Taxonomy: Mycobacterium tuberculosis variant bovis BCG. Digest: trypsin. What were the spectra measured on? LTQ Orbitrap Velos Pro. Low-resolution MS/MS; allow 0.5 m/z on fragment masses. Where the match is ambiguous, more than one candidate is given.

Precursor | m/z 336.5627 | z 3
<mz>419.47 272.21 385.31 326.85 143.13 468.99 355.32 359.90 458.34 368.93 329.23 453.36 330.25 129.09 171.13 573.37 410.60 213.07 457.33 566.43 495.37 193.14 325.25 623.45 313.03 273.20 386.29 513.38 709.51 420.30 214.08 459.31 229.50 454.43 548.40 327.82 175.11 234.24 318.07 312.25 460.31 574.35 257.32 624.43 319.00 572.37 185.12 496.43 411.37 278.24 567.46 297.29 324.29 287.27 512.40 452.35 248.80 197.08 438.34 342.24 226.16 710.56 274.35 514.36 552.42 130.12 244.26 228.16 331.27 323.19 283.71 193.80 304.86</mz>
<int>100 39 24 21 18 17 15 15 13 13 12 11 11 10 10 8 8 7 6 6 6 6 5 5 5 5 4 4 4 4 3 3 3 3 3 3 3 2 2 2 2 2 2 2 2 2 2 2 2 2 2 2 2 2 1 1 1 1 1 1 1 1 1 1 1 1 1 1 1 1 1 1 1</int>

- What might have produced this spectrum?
  AVKPVKLPR
Certainty: confident, 99%
Alternatives: n/a

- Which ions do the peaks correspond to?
  - 419.47: y7++
- 272.21: y2+
- 385.31: y3+
- 143.13: a2+
- 468.99: y8++
- 355.32: y6++
- 359.90: b7-H2O++
- 368.93: b7++
- 171.13: b2+
- 495.37: b5+
- 193.14: y3++
- 623.45: b6+
- 386.29: y3+ M+1
- 513.38: y4+
- 709.51: y6+
- 175.11: y1+
- 312.25: b6++
- 624.43: b6+ M+1
- 496.43: b5+ M+1
- 710.56: y6+ M+1
- 514.36: y4+ M+1

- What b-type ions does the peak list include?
  b2, b5, b6 and b7.

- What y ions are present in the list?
  y1, y2, y3, y4, y6, y7 and y8.